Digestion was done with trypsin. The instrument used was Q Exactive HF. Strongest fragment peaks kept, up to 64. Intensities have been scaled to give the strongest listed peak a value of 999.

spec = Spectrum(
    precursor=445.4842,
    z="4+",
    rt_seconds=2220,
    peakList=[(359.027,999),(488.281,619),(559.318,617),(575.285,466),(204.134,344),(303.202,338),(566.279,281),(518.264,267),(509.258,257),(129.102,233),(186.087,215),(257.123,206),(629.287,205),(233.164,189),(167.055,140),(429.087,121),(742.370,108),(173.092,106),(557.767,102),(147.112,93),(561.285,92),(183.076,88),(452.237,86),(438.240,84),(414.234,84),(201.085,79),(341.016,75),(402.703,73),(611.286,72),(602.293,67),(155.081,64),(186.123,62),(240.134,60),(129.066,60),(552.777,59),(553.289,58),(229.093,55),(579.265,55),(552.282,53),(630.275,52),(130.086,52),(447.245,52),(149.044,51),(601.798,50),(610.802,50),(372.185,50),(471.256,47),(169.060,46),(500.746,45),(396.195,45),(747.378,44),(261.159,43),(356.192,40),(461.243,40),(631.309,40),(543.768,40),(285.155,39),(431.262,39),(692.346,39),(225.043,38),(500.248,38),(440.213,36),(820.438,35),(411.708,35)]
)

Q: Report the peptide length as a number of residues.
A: Residue count: 18.

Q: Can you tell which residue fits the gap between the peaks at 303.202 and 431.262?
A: The gap is 128.060, which matches glutamine (Q), residue mass 128.059.

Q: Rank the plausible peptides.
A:
1. EAEKLGHGVNNAAGQVGK, very high

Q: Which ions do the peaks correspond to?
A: 147.112 y1 +K; 204.134 y2 +G; 303.202 y3 +V; 431.262 y4 +Q; 488.281 y5 +G; 559.318 y6 +A; 201.085 b2 +EA; 411.708 b8++; 461.243 b9++ +V; 518.264 b10++ +N; 575.285 b11++ +N; 610.802 b12++ +A; 129.102 y1-H2O; 130.086 y1-NH3; 186.123 y2-H2O; 414.234 y4-NH3; 471.256 y5-NH3; 183.076 b2-H2O; 440.213 b4-H2O; 747.378 b7-H2O; 402.703 b8-H2O++; 452.237 b9-H2O++; 509.258 b10-H2O++; 566.279 b11-H2O++; 601.798 b12-H2O++; 602.293 b12-NH3++; 173.092 a2; 129.066 int(AG); 186.087 int(NA); 229.093 int(NN); 257.123 int(NAA); 285.155 int(GQV); 356.192 int(AGQV)

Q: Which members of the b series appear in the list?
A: b2, b8, b9, b10, b11 and b12.